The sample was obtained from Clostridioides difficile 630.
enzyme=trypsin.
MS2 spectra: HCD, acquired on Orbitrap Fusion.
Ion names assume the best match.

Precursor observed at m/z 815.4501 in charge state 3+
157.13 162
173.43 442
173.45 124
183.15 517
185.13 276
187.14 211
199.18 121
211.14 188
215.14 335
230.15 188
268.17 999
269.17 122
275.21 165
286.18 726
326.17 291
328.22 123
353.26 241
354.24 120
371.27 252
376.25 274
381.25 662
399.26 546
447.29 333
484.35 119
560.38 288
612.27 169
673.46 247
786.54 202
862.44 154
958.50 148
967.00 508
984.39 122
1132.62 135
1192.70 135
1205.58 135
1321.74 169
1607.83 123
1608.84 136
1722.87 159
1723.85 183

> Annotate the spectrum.
157.13 -> a2+; 183.15 -> int. IP-CO; 185.13 -> b2+; 187.14 -> int. TL-CO; 211.14 -> int. IP; 215.14 -> int. TL; 230.15 -> int. TK; 268.17 -> b3-H2O+; 275.21 -> y2+; 286.18 -> b3+; 326.17 -> int. PID; 328.22 -> int. TLI; 371.27 -> a4+; 376.25 -> y3+; 381.25 -> b4-H2O+; 399.26 -> b4+; 447.29 -> y4+; 560.38 -> y5+; 612.27 -> int. PIDGND; 673.46 -> y6+; 786.54 -> y7+; 958.50 -> y17-NH3++; 967.00 -> y17++; 1192.70 -> y10+; 1321.74 -> y11+; 1607.83 -> y14+; 1608.84 -> y14+ 13C; 1722.87 -> y15+

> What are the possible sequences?
IATLIPIDGNDENEYLLLATKK 99%